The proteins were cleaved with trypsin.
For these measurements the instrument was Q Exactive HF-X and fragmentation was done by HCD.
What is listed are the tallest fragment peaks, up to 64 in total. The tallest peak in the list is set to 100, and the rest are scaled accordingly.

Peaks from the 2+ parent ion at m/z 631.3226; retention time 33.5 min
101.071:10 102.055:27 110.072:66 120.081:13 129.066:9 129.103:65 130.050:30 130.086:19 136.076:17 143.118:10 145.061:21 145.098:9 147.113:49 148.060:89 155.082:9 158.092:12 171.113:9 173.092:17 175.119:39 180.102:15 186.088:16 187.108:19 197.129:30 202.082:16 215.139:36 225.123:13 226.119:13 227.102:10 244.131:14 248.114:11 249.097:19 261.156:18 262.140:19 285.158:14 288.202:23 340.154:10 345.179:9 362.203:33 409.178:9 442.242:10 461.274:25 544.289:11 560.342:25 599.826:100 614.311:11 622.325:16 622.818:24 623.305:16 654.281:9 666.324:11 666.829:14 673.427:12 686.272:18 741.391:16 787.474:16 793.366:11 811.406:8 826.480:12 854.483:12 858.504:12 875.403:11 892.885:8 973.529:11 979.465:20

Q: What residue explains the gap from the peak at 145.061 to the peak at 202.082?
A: That is a gap of 57.021, so it matches glycine (G) (residue mass 57.021).

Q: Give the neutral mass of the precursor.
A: Taking the proton mass 1.00728 off the m/z and then multiplying by 2 gives 1260.631 Da.

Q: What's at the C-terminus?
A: It is lysine (K).

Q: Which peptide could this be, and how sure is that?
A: SGGSDANIVVTGGK
Confidence: 0.99

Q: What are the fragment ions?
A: 129.103 is y1-H2O; 147.113 is y1; 362.203 is y4; 560.342 is y6; 461.274 is y5; 622.818 is p-NH3(2+); 145.061 is b2; 187.108 is y2-NH3; 130.086 is y1-NH3; 261.156 is y3; 202.082 is b3; 787.474 is y8; 622.325 is p-H2O(2+); 244.131 is y3-NH3; 673.427 is y7; 858.504 is y9; 973.529 is y10; 345.179 is y4-NH3

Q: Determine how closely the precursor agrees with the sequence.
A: With a calculated m/z of 631.3228, the error comes to -0.3 ppm.

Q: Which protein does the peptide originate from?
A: 20S proteasome alpha subunit G (Esi_0174_0026, D8LGM2), residues 187 to 200.